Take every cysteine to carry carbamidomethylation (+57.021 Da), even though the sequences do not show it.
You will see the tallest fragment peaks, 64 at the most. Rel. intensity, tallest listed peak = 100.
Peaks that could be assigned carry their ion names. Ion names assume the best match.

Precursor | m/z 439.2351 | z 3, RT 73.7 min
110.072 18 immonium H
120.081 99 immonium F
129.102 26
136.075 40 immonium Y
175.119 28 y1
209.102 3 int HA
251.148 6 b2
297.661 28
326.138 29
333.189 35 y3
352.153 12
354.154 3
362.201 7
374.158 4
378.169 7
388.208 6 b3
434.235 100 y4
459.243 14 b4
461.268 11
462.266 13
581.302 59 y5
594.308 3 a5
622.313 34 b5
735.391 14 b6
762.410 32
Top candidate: LHHAYLFTGTR - near certain, 99%
Calculated mass: 1314.6833 Da
Explained intensity: 73%
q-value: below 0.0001
Protein's organism: Pseudomonas putida
Neutral mass: 1314.683 Da
Order not shown by the fragments: L1-H2, G9-T10

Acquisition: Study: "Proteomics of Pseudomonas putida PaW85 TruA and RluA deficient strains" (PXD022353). Biological source: Pseudomonas putida KT2440. Proteins were digested with trypsin. Instrument for these spectra: LTQ Orbitrap XL.